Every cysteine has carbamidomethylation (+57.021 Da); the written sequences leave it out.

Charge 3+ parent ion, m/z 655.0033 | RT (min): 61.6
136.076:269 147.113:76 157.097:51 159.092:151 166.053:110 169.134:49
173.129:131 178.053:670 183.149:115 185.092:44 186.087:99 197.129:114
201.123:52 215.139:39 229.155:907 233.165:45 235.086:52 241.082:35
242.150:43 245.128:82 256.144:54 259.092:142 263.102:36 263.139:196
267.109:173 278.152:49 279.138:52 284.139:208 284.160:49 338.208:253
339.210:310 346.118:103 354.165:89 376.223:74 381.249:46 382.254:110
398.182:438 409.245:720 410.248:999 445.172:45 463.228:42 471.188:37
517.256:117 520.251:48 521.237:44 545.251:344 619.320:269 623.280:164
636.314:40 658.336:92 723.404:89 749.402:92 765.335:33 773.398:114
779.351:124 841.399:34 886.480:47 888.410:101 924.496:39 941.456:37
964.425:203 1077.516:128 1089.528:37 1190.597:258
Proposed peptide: HEPVGVCGQIIPWNFPL - 80%; else HEPVGVCGQIIPWNFPI - 20%
These differ only by I and L, which have the same mass.
Neutral mass: 1961.988 Da
Matched peaks under the best match:
136.076:269(unknown) 147.113:76(unknown) 157.097:51(unknown) 159.092:151(Imm-W) 166.053:110(unknown) 169.134:49(unknown)
173.129:131(unknown) 178.053:670(unknown) 183.149:115(unknown) 185.092:44(unknown) 186.087:99(unknown) 197.129:114(unknown)
201.123:52(unknown) 215.139:39(unknown) 229.155:907(y2) 233.165:45(unknown) 235.086:52(unknown) 241.082:35(unknown)
242.150:43(unknown) 245.128:82(unknown) 256.144:54(unknown) 259.092:142(unknown) 263.102:36(unknown) 263.139:196(unknown)
267.109:173(b2) 278.152:49(unknown) 279.138:52(unknown) 284.139:208(unknown) 284.160:49(unknown) 338.208:253(unknown)
339.210:310(unknown) 346.118:103(int(CGQ)) 354.165:89(unknown) 376.223:74(y3) 381.249:46(unknown) 382.254:110(unknown)
398.182:438(int(PWN)) 409.245:720(unknown) 410.248:999(unknown) 445.172:45(unknown) 463.228:42(b4) 471.188:37(unknown)
517.256:117(unknown) 520.251:48(b5) 521.237:44(unknown) 545.251:344(int(PWNF)) 619.320:269(b6) 623.280:164(unknown)
636.314:40(unknown) 658.336:92(unknown) 723.404:89(unknown) 749.402:92(unknown) 765.335:33(unknown) 773.398:114(y6)
779.351:124(b7) 841.399:34(unknown) 886.480:47(y7) 888.410:101(unknown) 924.496:39(unknown) 941.456:37(unknown)
964.425:203(b9) 1077.516:128(b10) 1089.528:37(unknown) 1190.597:258(b11)

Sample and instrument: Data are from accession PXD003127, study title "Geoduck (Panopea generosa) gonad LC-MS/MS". The protease used was trypsin. Instrument and fragmentation method: Q Exactive, HCD.